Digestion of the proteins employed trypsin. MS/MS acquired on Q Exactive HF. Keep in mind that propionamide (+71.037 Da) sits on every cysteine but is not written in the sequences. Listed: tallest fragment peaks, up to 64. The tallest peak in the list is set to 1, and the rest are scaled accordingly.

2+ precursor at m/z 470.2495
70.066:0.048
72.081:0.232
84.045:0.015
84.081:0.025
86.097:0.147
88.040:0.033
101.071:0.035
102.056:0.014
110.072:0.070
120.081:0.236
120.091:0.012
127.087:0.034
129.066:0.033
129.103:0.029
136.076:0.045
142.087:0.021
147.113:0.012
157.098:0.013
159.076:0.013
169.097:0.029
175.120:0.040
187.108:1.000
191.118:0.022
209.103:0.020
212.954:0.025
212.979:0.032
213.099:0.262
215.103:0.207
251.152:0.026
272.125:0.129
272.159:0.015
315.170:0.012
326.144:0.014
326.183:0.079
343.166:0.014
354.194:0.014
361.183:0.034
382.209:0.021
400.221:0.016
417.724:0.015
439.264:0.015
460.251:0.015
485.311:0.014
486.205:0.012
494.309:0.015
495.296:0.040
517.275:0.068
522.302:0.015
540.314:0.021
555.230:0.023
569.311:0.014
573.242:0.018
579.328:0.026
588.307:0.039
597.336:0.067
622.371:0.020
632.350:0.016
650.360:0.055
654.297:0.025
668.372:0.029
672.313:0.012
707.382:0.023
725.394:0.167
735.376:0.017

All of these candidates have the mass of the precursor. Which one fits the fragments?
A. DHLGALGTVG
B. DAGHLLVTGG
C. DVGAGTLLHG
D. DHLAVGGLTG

DVGAGTLLHG, listed as C. Matching the b and y ions to the spectrum gives 0 for A, 0 for B, 10 for C and 1 for D.

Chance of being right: 99%
Ion assignments: imm. V 72.081; imm. L/I 86.097; a1 88.040; int GA-CO 101.071; imm. H 110.072; int GA 129.066; int VG-CO 129.103; int VG 157.098; int GT 159.076; a2 187.108; y2 213.099; b2 215.103; int LH 251.152; b3 272.125; int GTL 272.159; y3 326.183; b4 343.166; y8-H2O²⁺ 354.194; y4 439.264; y5-H2O 522.302; y5 540.314; y6-H2O 579.328; y6 597.336; y7-H2O 650.360; y7 668.372; y8-H2O 707.382; y8 725.394